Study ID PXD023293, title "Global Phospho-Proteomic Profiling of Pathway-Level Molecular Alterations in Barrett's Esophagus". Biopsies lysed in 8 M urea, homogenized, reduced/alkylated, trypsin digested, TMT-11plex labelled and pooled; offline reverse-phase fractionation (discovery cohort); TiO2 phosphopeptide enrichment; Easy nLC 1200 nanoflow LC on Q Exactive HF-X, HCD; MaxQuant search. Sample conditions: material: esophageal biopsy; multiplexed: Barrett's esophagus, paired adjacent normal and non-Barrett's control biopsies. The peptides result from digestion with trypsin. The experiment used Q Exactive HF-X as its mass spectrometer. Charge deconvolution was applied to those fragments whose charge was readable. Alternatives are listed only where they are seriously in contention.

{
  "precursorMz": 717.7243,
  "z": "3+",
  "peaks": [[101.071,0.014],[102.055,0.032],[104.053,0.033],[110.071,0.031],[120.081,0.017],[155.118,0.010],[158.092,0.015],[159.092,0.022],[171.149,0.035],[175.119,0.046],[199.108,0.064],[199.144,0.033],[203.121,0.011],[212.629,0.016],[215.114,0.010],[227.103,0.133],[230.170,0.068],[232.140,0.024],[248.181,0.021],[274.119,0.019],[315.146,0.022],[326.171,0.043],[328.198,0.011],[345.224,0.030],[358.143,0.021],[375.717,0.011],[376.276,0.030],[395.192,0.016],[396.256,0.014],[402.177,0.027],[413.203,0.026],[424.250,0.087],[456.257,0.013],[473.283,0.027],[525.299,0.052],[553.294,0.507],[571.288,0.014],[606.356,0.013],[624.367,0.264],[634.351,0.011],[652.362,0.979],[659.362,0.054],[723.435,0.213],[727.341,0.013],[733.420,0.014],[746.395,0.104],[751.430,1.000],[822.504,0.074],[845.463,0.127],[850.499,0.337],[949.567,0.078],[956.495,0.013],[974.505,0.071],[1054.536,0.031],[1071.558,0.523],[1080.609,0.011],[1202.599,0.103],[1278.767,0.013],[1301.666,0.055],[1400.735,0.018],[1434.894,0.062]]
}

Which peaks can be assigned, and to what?
Q immonium	101.071
E immonium	102.055
M immonium	104.053
H immonium	110.071
y1-NH3	158.092
W immonium	159.092
internal VV-CO	171.149
y1	175.119
internal PE-CO	199.108
internal VV	199.144
b2²⁺	212.629
y2-NH3	215.114
internal PE	227.103
tag ion	230.170
y2	232.140
internal SW	274.119
internal WQ	315.146
internal PEV	326.171
y3-NH3	328.198
y3	345.224
internal MPE	358.143
a2	396.256
internal SWQ	402.177
internal PEVS	413.203
b2	424.250
y4-NH3	456.257
y4	473.283
a3	525.299
b3	553.294
a4	624.367
b4-H2O	634.351
b4	652.362
y5	659.362
a5	723.435
internal PEVSWQ	727.341
b5-H2O	733.420
y6	746.395
b5	751.430
a6	822.504
y7	845.463
b6	850.499
b7	949.567
y8-H2O	956.495
y8	974.505
y9-NH3	1054.536
y9	1071.558
b8	1080.609
y10	1202.599
y11	1301.666
y12	1400.735

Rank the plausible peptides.
[+229.1629]-GHEVVVVMPEVSWQLGR
Assignment confidence: very high, 99%

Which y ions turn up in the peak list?
y1, y2, y3, y4, y5, y6, y7, y8, y9, y10, y11 and y12.

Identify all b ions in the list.
b2, b3, b4, b5, b6, b7 and b8.

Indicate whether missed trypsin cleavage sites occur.
It has none.